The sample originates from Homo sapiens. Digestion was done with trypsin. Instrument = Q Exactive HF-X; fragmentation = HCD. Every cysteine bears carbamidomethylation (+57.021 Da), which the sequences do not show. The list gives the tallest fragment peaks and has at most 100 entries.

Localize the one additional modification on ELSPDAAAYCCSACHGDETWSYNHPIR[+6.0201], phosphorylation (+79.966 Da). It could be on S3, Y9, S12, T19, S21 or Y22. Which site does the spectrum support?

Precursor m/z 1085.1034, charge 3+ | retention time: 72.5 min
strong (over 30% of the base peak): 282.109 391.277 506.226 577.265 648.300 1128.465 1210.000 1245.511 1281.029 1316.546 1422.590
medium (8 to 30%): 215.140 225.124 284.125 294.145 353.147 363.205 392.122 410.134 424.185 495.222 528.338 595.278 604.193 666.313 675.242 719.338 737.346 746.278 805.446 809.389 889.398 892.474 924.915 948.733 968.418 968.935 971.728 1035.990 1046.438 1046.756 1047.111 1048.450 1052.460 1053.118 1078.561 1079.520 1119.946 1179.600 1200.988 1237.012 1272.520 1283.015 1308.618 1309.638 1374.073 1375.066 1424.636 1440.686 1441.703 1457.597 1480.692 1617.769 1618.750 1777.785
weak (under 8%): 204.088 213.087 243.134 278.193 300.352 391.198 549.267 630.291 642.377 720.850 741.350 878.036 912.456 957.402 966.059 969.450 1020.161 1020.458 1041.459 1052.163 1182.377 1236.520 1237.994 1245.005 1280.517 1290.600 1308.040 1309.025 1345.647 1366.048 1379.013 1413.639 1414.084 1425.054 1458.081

y19 2+ at 1210.000, y20 2+ at 1245.511 and y21 2+ at 1281.029 can be matched with the modification on S3, but not with it on Y9. S3 accounts for y19 2+ at 1210.000, y20 2+ at 1245.511 and y21 2+ at 1281.029, which S12 cannot do. Fits S3, not T19: y19 2+ at 1210.000, y20 2+ at 1245.511 and y21 2+ at 1281.029. With the modification at S3, the peptide reads ELS[+79.9663]PDAAAYCCSACHGDETWSYNHPIR[+6.0201].

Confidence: very high
Fragment annotation: 391.28 = y3, 528.34 = y4, 642.38 = y5, 805.45 = y6, 892.47 = y7, 1078.56 = y8, 1179.60 = y9, 1480.69 = y12, 1617.77 = y13, 809.39 = y13 2+, 1777.79 = y14, 889.40 = y14 2+, 924.92 = y15 2+, 968.42 = y16 2+, 1048.45 = y17 2+, 1128.47 = y18 2+, 1210.00 = y19 2+, 1245.51 = y20 2+, 1281.03 = y21 2+, 1316.55 = y22 2+, 1374.07 = y23 2+, 1422.59 = y24 2+, 948.73 = y24 3+, 243.13 = b2, 410.13 = b3, 1119.95 = y18-NH3 2+, 1200.99 = y19-H2O 2+, 1236.52 = y20-H2O 2+, 1237.01 = y20-NH3 2+, 1272.52 = y21-NH3 2+, 1308.04 = y22-NH3 2+, 1414.08 = y24-NH3 2+, 225.12 = b2-H2O, 392.12 = b3-H2O, 604.19 = b5-H2O, 595.28 = b6-H3PO4, 675.24 = b6-H2O, 666.31 = b7-H3PO4, 746.28 = b7-H2O, 737.35 = b8-H3PO4, 215.14 = a2, 1052.46 = precursor-H3PO4 3+, 213.09 = internal PD, 284.13 = internal PDA